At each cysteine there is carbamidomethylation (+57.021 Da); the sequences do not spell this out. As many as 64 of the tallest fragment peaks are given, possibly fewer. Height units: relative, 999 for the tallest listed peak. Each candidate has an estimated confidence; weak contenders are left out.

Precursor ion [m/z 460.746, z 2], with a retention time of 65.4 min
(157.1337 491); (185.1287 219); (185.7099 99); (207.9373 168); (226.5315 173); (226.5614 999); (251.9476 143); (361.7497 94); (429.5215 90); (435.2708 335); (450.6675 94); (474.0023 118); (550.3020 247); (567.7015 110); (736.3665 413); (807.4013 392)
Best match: LAADDFRL
Posterior probability: 0.95
Lower-ranked matches: LAADDFRI - 0.05
I/L variants: identical fragment masses.
Modified residues: none
Formula: C41H65N11O13
Monoisotopic mass: 919.4763 Da
Explained intensity: 50%
Protein's organism: Homo sapiens
Neutral mass: 919.477 Da
Peptide ends: one end was not made by the enzyme
Order not shown by the fragments: A3-D4, F6-L8
Assigned peaks, assuming the first: 157.1337 -> a2 | 185.1287 -> b2 | 435.2708 -> y3 | 550.3020 -> y4 | 736.3665 -> y6 | 807.4013 -> y7

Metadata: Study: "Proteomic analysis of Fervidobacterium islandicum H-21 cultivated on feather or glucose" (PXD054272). Species sampled: Fervidobacterium islandicum. Bead-beating protein extraction, short SDS-PAGE migration, single-band excision, cysteine alkylation, trypsin digestion; data-dependent LC-MS/MS on an Orbitrap Exploris 480; spectral-count quantification. The sample: strain: H-21; genome: CP126499. Protease: trypsin. Tandem mass spectra were obtained on Orbitrap Exploris 480.